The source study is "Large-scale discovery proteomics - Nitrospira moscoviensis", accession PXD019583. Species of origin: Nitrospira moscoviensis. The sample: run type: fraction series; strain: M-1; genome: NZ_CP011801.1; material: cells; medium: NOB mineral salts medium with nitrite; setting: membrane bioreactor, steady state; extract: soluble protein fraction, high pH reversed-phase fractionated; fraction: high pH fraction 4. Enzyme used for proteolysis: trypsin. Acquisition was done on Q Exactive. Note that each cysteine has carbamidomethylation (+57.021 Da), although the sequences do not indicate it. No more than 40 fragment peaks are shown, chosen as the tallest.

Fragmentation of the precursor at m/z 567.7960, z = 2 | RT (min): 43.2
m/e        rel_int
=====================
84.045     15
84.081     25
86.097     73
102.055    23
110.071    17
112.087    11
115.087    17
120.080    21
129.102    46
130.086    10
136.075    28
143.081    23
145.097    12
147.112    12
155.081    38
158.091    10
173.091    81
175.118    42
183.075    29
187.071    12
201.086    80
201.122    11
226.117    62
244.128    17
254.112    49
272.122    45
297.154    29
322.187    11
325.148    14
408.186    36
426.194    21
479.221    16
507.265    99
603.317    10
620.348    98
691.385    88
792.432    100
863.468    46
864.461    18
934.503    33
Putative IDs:
- EAAATALGQFR, probability 99%
Molecular formula: C49H79N15O16
Precursor error: -4.8 ppm
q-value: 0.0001
From protein: HEAT repeat domain-containing protein (NITMOv2_4500, A0A0K2GJ22)
Location: 323-333
Taxon: Nitrospira moscoviensis
Neutral mass: 1133.577 Da
Fragment annotation: 84.045 (immonium E-18) | 86.097 (immonium L/I) | 102.055 (a1) | 112.087 (immonium R-17) | 115.087 (internal AA-28) | 120.080 (immonium F) | 143.081 (internal AA) | 158.091 (y1-17) | 173.091 (a2) | 175.118 (y1) | 183.075 (b2-18) | 201.086 (b2) | 244.128 (a3) | 254.112 (b3-18) | 272.122 (b3) | 322.187 (y2) | 325.148 (b4-18) | 426.194 (b5-18) | 507.265 (y4) | 603.317 (y5-17) | 620.348 (y5) | 691.385 (y6) | 792.432 (y7) | 863.468 (y8) | 934.503 (y9)